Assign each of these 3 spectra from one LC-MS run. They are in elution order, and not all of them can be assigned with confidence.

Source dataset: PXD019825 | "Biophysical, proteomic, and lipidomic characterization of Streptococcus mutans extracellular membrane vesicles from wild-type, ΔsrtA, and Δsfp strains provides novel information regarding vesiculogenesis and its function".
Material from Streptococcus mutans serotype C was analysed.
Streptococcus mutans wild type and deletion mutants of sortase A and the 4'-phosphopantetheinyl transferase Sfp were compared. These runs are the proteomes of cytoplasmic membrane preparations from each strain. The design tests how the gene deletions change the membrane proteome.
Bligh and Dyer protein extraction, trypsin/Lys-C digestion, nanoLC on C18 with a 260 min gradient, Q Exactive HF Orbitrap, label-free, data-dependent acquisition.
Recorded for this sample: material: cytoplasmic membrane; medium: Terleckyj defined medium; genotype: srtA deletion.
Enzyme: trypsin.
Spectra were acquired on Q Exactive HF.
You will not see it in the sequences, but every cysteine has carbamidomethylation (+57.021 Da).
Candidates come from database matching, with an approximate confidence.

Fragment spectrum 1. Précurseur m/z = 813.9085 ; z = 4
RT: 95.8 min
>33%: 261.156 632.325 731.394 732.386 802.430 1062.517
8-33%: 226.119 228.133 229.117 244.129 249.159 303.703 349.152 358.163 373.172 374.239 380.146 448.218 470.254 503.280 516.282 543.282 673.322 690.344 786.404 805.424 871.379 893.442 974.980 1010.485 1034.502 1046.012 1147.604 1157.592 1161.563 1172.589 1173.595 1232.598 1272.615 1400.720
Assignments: 261.156 = y2+ +NK | 374.239 = y3+ +I | 503.280 = y4+ +E | 632.325 = y5+ +E | 731.394 = y6+ +V | 802.430 = y7+ +A | 1400.720 = y13+ | 893.442 = y17++ | 974.980 = y18++ +Y | 1010.485 = y19++ +A | 1046.012 = y20++ +A | 448.218 = b4+ | 690.344 = b6+ +LE | 1062.517 = b10+ | 1161.563 = b11+ +V | 1232.598 = b12+ +A | 244.129 = y2-NH3+ | 1172.589 = y23-H2O++ | 1272.615 = y25-H2O++ | 673.322 = b6-NH3+ | 786.404 = b7-NH3+ | 228.133 = int(NL) | 229.117 = int(VE) | 349.152 = int(YGQ) | 373.172 = int(EKN(deam))
Peptide candidates:
1) IGYNLELSGDVAAYGQAEKN(deam)GANLAVEEINK picked at isotope +1, more likely than not
2) IGYNLELSGDVAAYGQAEKNGAN(deam)LAVEEINK picked at isotope +1, less likely
Taxon: Streptococcus mutans | Observed mass: 3251.605 Da (M+1 peak)

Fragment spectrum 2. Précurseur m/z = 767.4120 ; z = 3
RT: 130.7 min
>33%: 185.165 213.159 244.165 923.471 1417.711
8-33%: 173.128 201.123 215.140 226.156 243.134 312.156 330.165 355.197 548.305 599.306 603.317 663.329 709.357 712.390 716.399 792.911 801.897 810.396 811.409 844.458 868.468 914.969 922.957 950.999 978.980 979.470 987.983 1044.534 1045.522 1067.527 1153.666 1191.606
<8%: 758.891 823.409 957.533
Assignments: 244.165 = y2+ +PK | 603.317 = y5+ +MVE | 716.399 = y6+ +L | 844.458 = y7+ +Q | 957.533 = y8+ +I | 1153.666 = y10+ +PV | 1417.711 = y12+ +PE(k) | 709.357 = y12++ | 758.891 = y13++ +V | 823.409 = y14++ +E | 923.471 = y16++ +SI | 987.983 = y17++ +E | 1044.534 = y18++ +L | 213.159 = b2+ +VI | 226.156 = y2-H2O+ | 355.197 = y3-H2O+ | 914.969 = y16-NH3++ | 978.980 = y17-H2O++ | 979.470 = y17-NH3++ | 185.165 = a2+ | 173.128 = int(SI-CO) | 201.123 = int(SI) | 215.140 = int(LE-CO) | 243.134 = int(LE) | 312.156 = int(LES-H2O) | 330.165 = int(LES)
Peptide candidates:
1) VILESIEVPEPVIQLMVEPK + a potassium ion in place of a proton (+37.956 Da) (site open), highly likely
Taxon: Streptococcus mutans | Observed mass: 2299.214 Da

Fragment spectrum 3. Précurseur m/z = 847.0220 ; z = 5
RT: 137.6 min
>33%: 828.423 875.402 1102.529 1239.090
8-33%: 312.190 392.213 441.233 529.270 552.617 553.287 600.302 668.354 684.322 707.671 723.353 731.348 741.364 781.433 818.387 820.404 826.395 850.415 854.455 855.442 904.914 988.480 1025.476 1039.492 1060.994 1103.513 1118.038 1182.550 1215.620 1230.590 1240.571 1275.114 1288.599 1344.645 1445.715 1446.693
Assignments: 392.213 = y4+ | 529.270 = y5+ +H | 600.302 = y6+ +A | 731.348 = y7+ +M | 818.387 = y8+ +S | 875.402 = y9+ +G | 988.480 = y10+ +I | 1102.529 = y11+ +N | 1215.620 = y12+ +L | 1344.645 = y13+ +E | 1445.715 = y14+ +T | 723.353 = y14++ | 828.423 = y16++ +PI | 552.617 = y16+++ | 741.364 = b7+ | 854.455 = b8+ +I | 1025.476 = b18++ | 1060.994 = b19++ +A | 1239.090 = b23++ | 1288.599 = b24++ +V | 1230.590 = b23-NH3++ | 312.190 = int(PIT) | 441.233 = int(PITE) | 668.354 = int(PITELN)
Peptide candidates:
1) FGNTHALILFETPQEALEAIEGGVPITELNIGSMAHSTGK with a calcium ion in place of two protons (+37.947 Da) (unlocalised), about even
Observed mass: 4230.074 Da